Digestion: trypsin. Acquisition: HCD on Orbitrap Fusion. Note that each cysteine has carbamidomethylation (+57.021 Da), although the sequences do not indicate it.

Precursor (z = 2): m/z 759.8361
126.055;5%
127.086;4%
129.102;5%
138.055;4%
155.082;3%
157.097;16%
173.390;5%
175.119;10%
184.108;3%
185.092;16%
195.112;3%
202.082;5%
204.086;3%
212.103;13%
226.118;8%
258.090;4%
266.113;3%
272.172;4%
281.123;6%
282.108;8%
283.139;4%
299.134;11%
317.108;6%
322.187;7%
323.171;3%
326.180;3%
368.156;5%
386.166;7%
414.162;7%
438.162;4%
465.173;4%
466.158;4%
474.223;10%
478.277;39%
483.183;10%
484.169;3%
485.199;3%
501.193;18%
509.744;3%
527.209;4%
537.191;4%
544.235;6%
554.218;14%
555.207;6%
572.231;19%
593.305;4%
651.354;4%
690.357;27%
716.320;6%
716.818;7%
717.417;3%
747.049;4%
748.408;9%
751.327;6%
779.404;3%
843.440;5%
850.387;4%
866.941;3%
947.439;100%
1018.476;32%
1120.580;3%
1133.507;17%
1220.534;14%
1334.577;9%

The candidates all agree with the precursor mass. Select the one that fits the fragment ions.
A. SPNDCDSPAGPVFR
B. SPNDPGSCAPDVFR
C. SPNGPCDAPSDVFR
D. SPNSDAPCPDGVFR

Candidate D: SPNSDAPCPDGVFR.

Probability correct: 0.99
Fragment annotation:
mz,ion
175.119,y_1
322.187,y_2
478.277,y_4
593.305,y_5
690.357,y_6
850.387,y_7
947.439,y_8
474.223,y_8++
1018.476,y_9
509.744,y_9++
1133.507,y_10
1220.534,y_11
1334.577,y_12
716.320,y_13++
185.092,b_2
299.134,b_3
386.166,b_4
501.193,b_5
572.231,b_6
281.123,b_3-H2O
282.108,b_3-NH3
368.156,b_4-H2O
483.183,b_5-H2O
484.169,b_5-NH3
554.218,b_6-H2O
555.207,b_6-NH3
157.097,a_2
544.235,a_6
751.327,precursor-NH3++
184.108,internal-PN-CO
202.082,internal-NS
212.103,internal-PN
258.090,internal-PC
317.108,internal-NSD
414.162,internal-PNSD
485.199,internal-PNSDA
716.818,y_13++ 13C